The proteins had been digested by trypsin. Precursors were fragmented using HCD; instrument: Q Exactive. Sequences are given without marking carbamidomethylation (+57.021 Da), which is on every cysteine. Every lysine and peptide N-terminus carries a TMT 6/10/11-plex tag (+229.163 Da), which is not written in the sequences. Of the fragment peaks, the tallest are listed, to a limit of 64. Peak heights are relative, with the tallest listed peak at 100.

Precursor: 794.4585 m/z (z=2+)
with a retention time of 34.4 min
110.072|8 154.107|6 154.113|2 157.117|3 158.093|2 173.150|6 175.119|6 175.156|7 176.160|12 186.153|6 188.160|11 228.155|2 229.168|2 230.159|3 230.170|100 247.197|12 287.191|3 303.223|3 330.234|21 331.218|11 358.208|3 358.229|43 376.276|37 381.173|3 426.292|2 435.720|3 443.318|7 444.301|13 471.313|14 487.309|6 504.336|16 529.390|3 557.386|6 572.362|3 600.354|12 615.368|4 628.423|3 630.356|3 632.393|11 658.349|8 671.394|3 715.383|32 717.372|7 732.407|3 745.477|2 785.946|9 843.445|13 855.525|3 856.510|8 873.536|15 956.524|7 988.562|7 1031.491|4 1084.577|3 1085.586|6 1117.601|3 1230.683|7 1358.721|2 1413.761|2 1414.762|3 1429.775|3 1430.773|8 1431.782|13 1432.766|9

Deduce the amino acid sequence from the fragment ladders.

The uncharged mass of the precursor at m/z 794.4585 (2+) is 1586.902 Da.

y series, read from the C-terminus, beginning at water plus a proton (19.018):
y1 376.276: +357.258 = K(+229.16)
y2 504.336: +128.060 = Q
y3 632.393: +128.057 = Q
y4 745.477: +113.084 = L/I
y5 873.536: +128.059 = Q
y6 988.562: +115.026 = D
y7 1117.601: +129.039 = E
y8 1230.683: +113.082 = L/I
How far from the last y ion to MH+? 357.23 = Q with the terminal +229.16

The b-ion series, read from the N-terminus, with a start of 1.007 (one proton):
b1 358.229: +357.222 = Q with the terminal +229.16
b2 471.313: +113.084 = L/I
b3 600.354: +129.041 = E
b4 715.383: +115.029 = D
b5 843.445: +128.062 = Q
b6 956.524: +113.079 = L/I
b7 1084.577: +128.053 = Q
The gap from the last b ion to the whole peptide (MH+, less water) is 485.32, which corresponds to maybe K(+229.16) + Q; order not shown

Matched to QLEDQLQQK, 1586.903 Da calc. The masses do not tell L from I, so that choice is not read from the ladders.

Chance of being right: 99%
Fragment ions:
- 230.170: whole tag
- 330.234: a1
- 358.229: b1
- 376.276: y1
- 443.318: a2
- 471.313: b2
- 487.309: y2-NH3
- 504.336: y2
- 572.362: a3
- 600.354: b3
- 615.368: y3-NH3
- 632.393: y3
- 715.383: b4
- 745.477: y4
- 785.946: prec-NH3^2
- 843.445: b5
- 856.510: y5-NH3
- 873.536: y5
- 956.524: b6
- 988.562: y6
- 1084.577: b7
- 1117.601: y7
- 1230.683: y8